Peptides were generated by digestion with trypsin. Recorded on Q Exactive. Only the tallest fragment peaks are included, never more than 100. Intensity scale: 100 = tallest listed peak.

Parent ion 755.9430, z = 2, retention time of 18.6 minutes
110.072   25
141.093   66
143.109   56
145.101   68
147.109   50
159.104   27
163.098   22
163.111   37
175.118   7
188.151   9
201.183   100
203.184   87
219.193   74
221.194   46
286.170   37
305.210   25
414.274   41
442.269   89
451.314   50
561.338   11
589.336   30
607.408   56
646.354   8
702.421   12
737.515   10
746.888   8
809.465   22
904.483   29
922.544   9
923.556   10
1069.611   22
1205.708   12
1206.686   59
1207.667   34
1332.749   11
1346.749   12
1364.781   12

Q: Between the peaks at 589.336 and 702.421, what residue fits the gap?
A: The gap equals 113.085 and corresponds to leucine or isoleucine (L/I), which has a residue mass of 113.084.

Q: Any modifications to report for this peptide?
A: Yes, as follows: an iTRAQ 8-plex tag on the N-terminus and an iTRAQ 8-plex tag on K8.

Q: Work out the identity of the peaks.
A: 442.27 = b1, 607.41 = y3, 451.31 = y1, 414.27 = a1, 589.34 = b2, 904.48 = b5, 305.21 = intact tag, 110.07 = immonium H, 1069.61 = y7, 809.47 = y5, 702.42 = b3, 561.34 = a2, 922.54 = y6

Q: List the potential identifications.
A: (itraq8)-HFISDGVK(itraq8) - 0.98